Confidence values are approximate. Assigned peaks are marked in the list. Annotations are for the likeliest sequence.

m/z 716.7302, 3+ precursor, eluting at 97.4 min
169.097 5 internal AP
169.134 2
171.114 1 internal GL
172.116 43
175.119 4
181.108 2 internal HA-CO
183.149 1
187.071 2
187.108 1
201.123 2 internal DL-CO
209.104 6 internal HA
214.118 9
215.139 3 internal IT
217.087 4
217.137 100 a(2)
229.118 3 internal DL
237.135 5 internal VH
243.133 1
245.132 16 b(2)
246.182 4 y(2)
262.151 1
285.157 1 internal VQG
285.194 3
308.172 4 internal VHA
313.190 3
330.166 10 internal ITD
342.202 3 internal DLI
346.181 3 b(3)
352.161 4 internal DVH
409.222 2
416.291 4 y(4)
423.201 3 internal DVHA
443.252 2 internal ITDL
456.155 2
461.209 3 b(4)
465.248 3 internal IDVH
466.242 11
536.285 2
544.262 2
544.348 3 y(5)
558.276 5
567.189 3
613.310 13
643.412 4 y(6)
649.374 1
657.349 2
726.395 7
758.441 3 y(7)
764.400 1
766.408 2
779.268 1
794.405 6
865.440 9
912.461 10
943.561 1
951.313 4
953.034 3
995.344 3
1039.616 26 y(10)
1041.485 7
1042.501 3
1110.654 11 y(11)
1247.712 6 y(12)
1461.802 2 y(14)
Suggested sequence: MITDLIDVHAPAIDVQGLVK
Match probability: 0.99
Cleavages seen: 12 of 19; Source protein: Amino acid ABC transporter ATP-binding protein (NMQ05_03680, A0ACD4B802); Protein positions: 1-20; Neutral mass: 2147.169 Da; Residues whose order the peaks leave open: M1-I2, D7-V8, P11-I13, G17-L18, V19-K20

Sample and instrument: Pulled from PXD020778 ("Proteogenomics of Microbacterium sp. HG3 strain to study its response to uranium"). Species of origin: Microbacterium sp. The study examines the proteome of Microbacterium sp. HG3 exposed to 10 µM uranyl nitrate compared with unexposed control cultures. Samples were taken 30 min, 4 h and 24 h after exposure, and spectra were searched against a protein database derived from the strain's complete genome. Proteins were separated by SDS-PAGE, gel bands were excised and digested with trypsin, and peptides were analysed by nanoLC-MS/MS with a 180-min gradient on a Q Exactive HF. Experimental condition: strain: HG3. Cleavage enzyme: trypsin. Spectra from Q Exactive HF.